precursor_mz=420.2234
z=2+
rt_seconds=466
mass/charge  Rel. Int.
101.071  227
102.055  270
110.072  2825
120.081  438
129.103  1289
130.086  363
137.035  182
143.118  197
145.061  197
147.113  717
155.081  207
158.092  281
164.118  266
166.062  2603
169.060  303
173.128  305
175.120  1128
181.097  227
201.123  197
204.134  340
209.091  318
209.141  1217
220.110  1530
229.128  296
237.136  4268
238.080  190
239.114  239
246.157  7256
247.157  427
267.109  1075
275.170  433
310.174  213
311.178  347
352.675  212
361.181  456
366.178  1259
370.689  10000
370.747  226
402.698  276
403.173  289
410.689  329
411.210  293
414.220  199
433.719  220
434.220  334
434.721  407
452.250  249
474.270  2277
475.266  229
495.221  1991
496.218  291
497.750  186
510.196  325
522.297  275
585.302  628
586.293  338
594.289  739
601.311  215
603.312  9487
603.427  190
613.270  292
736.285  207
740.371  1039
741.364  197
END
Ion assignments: y(1) +R = 175.120 | y(2) +A = 246.157 | y(3) +D = 361.181 | y(4) +L = 474.270 | y(5) +E = 603.312 | y(6) +H = 740.371 | y(6)^2 = 370.689 | b(2) +VH = 237.136 | b(3) +E = 366.178 | b(5) +LD = 594.289 | y(1)-17 = 158.092 | y(2)-17 = 229.128 | y(5)-18 = 585.302 | a(2) = 209.141 | int(HE-28) = 239.114 | int(HE) = 267.109 | int(HELD) = 495.221 | immonium E = 102.055 | immonium H = 110.072
Top hit: VHELDAR
Est. probability: 0.99
PTMs: none
Chemical formula: C35H58N12O12
Precursor mass error: +3.0 ppm
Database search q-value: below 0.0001
Source protein: Acetylornithine deacetylase/succinyl-diaminopimelate desuccinylase family protein (DVU_1827, Q72B12)
Protein positions: 238-244
Protein's organism: Nitratidesulfovibrio vulgaris
Precursor neutral mass: 838.432 Da
Order taken from the database: none

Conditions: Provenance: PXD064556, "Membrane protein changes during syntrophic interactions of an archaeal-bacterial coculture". The study's record names Nitratidesulfovibrio vulgaris str. Hildenborough and Methanococcus maripaludis S2. Recorded for this sample: material: whole cells; medium: CCMA medium, anaerobic, 37 °C; time: stationary phase. The peptides come from proteins digested with trypsin. The mass spectrometer used was Orbitrap Exploris 480, with HCD as the fragmentation method.